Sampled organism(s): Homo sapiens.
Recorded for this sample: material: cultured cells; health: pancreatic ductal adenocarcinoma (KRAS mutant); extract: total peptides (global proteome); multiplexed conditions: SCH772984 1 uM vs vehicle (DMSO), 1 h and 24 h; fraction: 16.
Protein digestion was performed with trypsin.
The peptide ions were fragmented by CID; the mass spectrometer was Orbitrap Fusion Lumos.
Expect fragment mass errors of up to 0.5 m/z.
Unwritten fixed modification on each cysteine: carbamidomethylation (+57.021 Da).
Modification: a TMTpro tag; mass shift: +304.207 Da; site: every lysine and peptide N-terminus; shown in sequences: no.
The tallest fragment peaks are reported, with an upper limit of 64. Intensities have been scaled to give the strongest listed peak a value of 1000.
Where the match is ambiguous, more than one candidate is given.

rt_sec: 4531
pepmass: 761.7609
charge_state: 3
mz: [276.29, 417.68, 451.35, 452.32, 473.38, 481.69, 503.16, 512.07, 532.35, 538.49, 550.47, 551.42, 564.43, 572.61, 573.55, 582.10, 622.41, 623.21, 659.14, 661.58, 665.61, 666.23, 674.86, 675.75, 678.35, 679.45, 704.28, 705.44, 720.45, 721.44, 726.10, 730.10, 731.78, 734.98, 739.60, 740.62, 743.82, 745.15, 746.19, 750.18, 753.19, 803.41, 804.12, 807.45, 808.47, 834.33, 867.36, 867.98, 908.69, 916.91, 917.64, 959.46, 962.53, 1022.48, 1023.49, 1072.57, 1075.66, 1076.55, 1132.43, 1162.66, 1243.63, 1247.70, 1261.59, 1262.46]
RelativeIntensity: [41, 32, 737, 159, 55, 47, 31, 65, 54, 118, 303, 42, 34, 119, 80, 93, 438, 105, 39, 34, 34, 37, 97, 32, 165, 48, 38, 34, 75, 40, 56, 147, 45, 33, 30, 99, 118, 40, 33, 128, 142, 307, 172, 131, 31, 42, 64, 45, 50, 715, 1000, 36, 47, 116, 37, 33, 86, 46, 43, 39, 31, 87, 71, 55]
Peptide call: DETALQLSVSQEQVK
Probability: 0.99
PTMs: only the fixed ones
Theoretical neutral mass: 2282.2615 Da
Precursor mass error: -0.3 ppm
Bond coverage: 10 of 14
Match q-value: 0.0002
From protein: Thyroid receptor-interacting protein 11 (TRIP11, Q15643)
Species: Homo sapiens
Residues whose order the peaks leave open: D1-L5
Fragment assignments: 451.35 y1, 550.47 y2, 678.35 y3, 807.45 y4, 1022.48 y6, 834.33 b5, 962.53 b6, 1075.66 b7, 538.49 b7^2, 1162.66 b8, 582.10 b8^2, 1261.59 b9, 674.86 b10^2, 803.41 b12^2, 916.91 b14^2, 730.10 b11-H2O^2, 622.41 a3 or b9-H2O^2, 452.32 y1+i, 551.42 y2+i, 679.45 y3+i, 808.47 y4+i, 1023.49 y6+i, 1076.55 b7+i, 1262.46 b9+i